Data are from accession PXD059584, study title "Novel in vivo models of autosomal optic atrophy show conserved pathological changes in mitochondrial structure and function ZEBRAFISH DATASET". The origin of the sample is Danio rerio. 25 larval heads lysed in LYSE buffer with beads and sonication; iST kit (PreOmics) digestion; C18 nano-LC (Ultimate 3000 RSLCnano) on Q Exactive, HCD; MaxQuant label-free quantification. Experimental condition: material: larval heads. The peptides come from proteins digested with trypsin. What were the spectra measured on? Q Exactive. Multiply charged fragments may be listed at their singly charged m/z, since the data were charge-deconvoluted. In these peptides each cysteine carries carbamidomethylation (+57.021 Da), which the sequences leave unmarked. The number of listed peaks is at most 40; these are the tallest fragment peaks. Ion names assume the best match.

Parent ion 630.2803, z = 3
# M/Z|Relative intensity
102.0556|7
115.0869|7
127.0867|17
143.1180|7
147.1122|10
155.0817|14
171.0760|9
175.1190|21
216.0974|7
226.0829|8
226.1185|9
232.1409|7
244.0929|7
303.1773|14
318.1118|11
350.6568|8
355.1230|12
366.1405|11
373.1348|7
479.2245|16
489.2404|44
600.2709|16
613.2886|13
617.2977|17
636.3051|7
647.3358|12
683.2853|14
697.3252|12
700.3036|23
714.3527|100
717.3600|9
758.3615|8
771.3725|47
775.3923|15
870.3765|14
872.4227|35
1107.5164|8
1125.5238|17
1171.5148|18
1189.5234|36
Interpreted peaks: none made
Plausible peptides: no confident match
Observed mass: 1887.819 Da